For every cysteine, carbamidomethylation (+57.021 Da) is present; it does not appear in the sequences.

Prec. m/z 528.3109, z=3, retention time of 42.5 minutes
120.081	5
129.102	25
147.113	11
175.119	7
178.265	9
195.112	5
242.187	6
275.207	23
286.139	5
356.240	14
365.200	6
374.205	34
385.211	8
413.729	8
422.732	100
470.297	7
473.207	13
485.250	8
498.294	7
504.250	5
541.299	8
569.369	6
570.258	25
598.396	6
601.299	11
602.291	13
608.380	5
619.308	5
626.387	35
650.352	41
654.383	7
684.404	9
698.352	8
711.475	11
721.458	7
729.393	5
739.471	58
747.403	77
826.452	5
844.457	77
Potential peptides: {"LKVLDGIPPPYDKK": "99%"}
Calculated mass: 1581.9130 Da; Error: -1.4 ppm; Intensity explained: 84%; Cleavages seen: 8 of 13; Measured neutral mass: 1581.911 Da; Residues whose order the peaks leave open: L1-K2, V3-D5, P10-D12
Peak annotations: 422.732: y7++, 844.457: y7, 747.403: y6, 739.471: b7, 650.352: y5, 626.387: b6, 374.205: y6++, 570.258: int(PPPYD), 129.102: y1-H2O, 275.207: y2, 601.299: int(PPYDK), 147.113: y1, 711.475: a7, 413.729: y7-H2O++, 698.352: int(PPPYDK), 385.211: int(VLDG), 721.458: b7-H2O, 365.200: y6-H2O++, 569.369: b5, 242.187: b2, 598.396: a6, 608.380: b6-H2O, 729.393: y6-H2O, 286.139: int(LDG), 826.452: y7-H2O, 195.112: int(PP)

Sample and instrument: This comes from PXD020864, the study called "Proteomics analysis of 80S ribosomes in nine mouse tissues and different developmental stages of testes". Species sampled: Mus musculus. Experimental condition: material: kidney; time: adult; extract: 80S ribosome (monosome) proteins. Proteolysis: trypsin. Fragmentation by HCD; spectra measured on Orbitrap Fusion Lumos.